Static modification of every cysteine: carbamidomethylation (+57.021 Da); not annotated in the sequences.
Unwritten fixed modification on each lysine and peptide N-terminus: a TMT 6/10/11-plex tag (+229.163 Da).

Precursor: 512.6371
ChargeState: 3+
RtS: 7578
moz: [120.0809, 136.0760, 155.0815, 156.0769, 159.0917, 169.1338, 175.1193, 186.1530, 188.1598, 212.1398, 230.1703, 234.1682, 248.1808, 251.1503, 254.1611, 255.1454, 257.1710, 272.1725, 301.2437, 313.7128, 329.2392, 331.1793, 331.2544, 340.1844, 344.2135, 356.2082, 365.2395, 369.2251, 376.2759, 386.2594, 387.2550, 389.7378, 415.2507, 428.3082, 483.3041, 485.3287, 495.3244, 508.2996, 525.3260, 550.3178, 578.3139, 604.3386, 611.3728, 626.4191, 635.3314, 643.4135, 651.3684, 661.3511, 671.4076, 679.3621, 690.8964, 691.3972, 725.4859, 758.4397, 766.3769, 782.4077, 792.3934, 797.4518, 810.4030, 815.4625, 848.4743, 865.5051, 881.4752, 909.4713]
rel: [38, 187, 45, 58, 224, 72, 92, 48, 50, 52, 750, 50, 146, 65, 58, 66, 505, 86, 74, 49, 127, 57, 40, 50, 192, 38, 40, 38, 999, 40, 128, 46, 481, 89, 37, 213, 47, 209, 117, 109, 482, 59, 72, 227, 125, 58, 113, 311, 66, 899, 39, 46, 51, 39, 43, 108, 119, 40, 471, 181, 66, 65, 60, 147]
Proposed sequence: VVGWSGPVPRPR
Estimated probability: 99%
Modified residues: only the fixed ones; Theoretical neutral mass: 1534.8935 Da; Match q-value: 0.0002; Protein match: Host cell factor 1 (HCFC1, P51610); Protein's organism: Homo sapiens
What each peak is: y1 (175.1193) | y2 (272.1725) | y4 (525.3260) | y7++ (389.7378) | y8 (865.5051) | y11++ (604.3386) | b1 (329.2392) | b2 (428.3082) | b3 (485.3287) | b4 (671.4076) | b5 (758.4397) | b6 (815.4625) | y2-H2O (254.1611) | y2-NH3 (255.1454) | y4-NH3 (508.2996) | y8-NH3 (848.4743) | b6-H2O (797.4518) | a1 (301.2437) | a4 (643.4135) | imm. W (159.0917) | cleaved tag (230.1703)

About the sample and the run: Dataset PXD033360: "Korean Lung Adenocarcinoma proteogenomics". Sample origin: Homo sapiens. Sample details: material: lung tissue; clinical group: never-smoker lung adenocarcinoma without EGFR or ALK alteration; extract: tryptic peptides, high-pH reversed-phase fraction, global proteome; fraction: 19. Cleaved with trypsin. Fragmentation by HCD; spectra measured on Q Exactive.